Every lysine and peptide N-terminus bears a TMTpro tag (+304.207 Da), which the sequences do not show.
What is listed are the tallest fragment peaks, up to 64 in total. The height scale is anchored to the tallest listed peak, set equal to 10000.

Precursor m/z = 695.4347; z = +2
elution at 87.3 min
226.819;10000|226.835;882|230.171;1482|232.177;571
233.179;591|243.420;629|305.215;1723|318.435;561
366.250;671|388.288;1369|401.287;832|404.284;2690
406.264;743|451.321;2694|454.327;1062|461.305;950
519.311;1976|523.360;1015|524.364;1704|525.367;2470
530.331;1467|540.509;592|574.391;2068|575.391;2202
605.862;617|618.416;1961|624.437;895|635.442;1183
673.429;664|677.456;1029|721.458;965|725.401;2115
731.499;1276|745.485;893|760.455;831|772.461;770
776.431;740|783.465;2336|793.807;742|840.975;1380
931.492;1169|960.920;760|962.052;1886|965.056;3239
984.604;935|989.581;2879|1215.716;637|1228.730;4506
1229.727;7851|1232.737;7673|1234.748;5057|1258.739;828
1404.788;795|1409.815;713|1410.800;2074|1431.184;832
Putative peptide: TVLIQ(deam)ELIR (favoured)
Precursor neutral mass: 1388.855 Da
Explained peaks:
* 305.215 = intact tag
* 401.287 = y3
* 406.264 = b1
* 530.331 = y4
* 618.416 = b3
* 731.499 = b4
* 772.461 = y6
* 984.604 = y8
* 989.581 = b6

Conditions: The protein sample was treated with trypsin for digestion. Instrument of acquisition: Orbitrap Fusion Lumos.